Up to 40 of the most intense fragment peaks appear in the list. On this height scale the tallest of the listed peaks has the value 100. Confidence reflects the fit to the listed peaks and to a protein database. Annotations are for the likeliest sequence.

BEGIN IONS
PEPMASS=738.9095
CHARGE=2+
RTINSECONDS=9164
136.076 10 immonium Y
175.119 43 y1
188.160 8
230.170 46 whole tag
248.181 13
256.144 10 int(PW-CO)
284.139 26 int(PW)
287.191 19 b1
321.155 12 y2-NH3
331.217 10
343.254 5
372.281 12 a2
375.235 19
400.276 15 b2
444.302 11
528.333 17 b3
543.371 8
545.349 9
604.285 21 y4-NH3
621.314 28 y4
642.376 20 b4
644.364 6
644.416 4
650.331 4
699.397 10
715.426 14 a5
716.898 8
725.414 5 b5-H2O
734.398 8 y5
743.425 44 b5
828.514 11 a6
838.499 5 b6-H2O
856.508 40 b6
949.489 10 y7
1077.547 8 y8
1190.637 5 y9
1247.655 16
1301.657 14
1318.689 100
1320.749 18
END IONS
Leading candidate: (+229.16)-GLQNTIPWYR [secure]
Modified residues: a TMT 6/10/11-plex tag on the N-terminus
Elemental formula: C66[13C]4H106N17[15N]O17
Precursor mass error: -2.9 ppm
Share of listed intensity explained: 62%
Cleavages seen: 7 of 9
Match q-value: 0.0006
Protein: IgGFc-binding protein (FCGBP, Q9Y6R7)
Species: Homo sapiens
Observed mass: 1475.804 Da
Stretches of unproven order: P7-Y9

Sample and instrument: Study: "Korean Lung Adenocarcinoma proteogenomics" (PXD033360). Biological source: Homo sapiens. The peptides come from proteins digested with trypsin. Tandem mass spectra were obtained on Q Exactive by means of HCD fragmentation.